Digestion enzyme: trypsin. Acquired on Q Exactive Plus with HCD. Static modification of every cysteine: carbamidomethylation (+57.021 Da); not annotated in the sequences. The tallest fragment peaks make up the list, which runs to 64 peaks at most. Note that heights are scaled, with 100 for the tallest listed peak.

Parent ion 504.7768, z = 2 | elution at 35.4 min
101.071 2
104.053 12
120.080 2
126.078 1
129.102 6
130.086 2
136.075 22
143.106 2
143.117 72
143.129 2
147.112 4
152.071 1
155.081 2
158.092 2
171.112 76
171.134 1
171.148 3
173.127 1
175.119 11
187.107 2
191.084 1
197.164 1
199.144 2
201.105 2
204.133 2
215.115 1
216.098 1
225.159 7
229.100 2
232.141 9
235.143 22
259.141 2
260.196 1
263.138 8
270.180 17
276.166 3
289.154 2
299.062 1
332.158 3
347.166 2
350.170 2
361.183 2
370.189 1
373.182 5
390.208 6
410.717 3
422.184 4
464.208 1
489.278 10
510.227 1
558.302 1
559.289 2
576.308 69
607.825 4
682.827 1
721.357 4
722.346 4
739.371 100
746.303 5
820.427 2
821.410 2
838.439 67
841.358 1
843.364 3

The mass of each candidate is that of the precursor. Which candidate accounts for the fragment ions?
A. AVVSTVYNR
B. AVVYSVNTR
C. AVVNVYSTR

B

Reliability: 0.99
Peaks accounted for:
175.119: y1
276.166: y2
390.208: y3
489.278: y4
576.308: y5
739.371: y6
370.189: y6²⁺
838.439: y7
171.112: b2
270.180: b3
158.092: y1-NH3
259.141: y2-NH3
373.182: y3-NH3
558.302: y5-H2O
721.357: y6-H2O
722.346: y6-NH3
361.183: y6-H2O²⁺
820.427: y7-H2O
821.410: y7-NH3
410.717: y7-H2O²⁺
143.117: a2
171.148: internal VV-CO
187.107: internal SV
199.144: internal VV
216.098: internal NT
235.143: internal VY-CO
263.138: internal VY
332.158: internal VYS-H2O
350.170: internal VYS
136.075: immonium Y